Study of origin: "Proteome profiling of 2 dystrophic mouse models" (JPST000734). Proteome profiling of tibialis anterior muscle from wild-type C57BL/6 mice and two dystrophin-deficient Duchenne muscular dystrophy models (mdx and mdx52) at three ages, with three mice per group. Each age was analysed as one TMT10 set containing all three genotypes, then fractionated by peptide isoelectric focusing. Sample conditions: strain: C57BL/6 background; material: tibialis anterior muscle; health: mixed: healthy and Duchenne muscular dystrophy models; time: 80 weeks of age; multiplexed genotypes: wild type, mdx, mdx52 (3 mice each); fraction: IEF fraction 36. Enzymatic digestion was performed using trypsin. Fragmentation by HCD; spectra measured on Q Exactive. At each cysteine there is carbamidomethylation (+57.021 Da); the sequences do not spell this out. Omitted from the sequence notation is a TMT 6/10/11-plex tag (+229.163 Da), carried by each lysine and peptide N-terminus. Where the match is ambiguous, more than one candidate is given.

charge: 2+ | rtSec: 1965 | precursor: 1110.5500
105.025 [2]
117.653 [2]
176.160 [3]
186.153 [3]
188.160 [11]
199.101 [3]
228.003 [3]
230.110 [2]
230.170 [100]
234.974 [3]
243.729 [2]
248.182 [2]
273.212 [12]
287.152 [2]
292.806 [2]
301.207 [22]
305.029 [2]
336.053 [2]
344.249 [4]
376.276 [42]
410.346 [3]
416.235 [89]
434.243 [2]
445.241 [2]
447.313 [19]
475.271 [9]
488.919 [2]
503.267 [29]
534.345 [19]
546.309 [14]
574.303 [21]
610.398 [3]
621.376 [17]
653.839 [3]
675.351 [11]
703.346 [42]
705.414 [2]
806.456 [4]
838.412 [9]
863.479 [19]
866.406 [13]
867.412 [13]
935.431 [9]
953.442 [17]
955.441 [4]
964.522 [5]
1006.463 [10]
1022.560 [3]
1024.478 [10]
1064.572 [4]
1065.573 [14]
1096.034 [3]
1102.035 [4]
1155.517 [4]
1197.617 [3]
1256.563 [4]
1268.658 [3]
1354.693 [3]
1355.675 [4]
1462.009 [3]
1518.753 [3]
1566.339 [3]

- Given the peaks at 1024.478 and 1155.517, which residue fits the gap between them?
  Gap of 131.039 observed, consistent with residue mass 131.040 for methionine (M).

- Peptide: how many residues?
  18 residues long.

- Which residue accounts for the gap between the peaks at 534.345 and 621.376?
  Measured gap 87.031 versus residue mass 87.032: a match to serine (S).

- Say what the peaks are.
  230.170 = cleaved tag, 273.212 = a1, 301.207 = b1, 376.276 = y1, 416.235 = b2, 447.313 = y2, 475.271 = a3, 503.267 = b3, 534.345 = y3, 546.309 = a4, 574.303 = b4, 621.376 = y4, 675.351 = a5, 703.346 = b5, 806.456 = y6, 838.412 = a6, 863.479 = y7, 866.406 = b6, 867.412 = b6 isotope, 935.431 = b7-H2O, 953.442 = b7, 964.522 = y8, 1006.463 = b8-H2O, 1024.478 = b8, 1065.573 = y9, 1102.035 = precursor-NH3²⁺, 1155.517 = b9, 1256.563 = b10, 1354.693 = y12

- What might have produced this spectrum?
  ADSAEYSAMTTGGQSSAK
Estimated confidence: very high